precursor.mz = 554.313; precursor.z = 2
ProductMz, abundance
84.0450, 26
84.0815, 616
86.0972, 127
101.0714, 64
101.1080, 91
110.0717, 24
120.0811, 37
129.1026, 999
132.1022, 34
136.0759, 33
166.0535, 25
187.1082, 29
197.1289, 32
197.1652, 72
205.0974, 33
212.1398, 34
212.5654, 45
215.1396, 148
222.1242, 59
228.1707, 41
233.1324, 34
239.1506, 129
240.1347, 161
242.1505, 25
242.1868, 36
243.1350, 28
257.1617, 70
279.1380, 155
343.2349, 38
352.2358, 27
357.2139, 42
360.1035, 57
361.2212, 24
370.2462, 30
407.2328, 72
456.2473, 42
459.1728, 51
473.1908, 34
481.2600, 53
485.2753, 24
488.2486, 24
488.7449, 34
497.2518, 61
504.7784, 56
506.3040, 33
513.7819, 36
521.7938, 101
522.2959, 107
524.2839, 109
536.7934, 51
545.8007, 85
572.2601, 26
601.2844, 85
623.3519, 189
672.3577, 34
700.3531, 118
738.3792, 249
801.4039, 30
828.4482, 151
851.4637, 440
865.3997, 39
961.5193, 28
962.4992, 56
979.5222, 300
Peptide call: KQIDVYRSV - 99%
Calculated mass: 1106.6084 Da | Source protein: Kinesin-like protein KIF11 (KIF11, P52732) | Protein's organism: Homo sapiens | Precursor neutral mass: 1106.611 Da
Peak assignments:
mz,ion
84.08,imm. K-NH3
851.46,y7
979.52,y8
738.38,y6
623.35,y5
240.13,b2-NH3
239.15,b2-H2O
86.10,imm. L/I
524.28,y4
101.11,a1
545.80,prec-NH3^2
257.16,b2
101.07,imm. Q
962.50,y8-NH3
481.26,y8-H2O^2
456.25,internal-QIDV
136.08,imm. Y
370.25,b3
187.11,y2-H2O
961.52,y8-H2O
352.24,b3-H2O
84.05,imm. Q-NH3
361.22,y3
485.28,b4
Likely also present: KLDEDVKM[+15.9949]I, 2+, precursor 553.79. Ions: y1 132.10, b2 242.19, y2 279.14, b3 357.21, y3 407.23, y4 506.30, b5 601.28, b6 700.35, b7 828.45, y7 865.40

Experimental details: In terms of species, the sample is from Homo sapiens. Recorded for this sample: strain: HAP1; material: cultured cells; extract: HLA class I immunopeptides (W6/32 immunoprecipitation). The peptides were not produced by a protease digestion step. Instrument and fragmentation method: Q Exactive HF, HCD.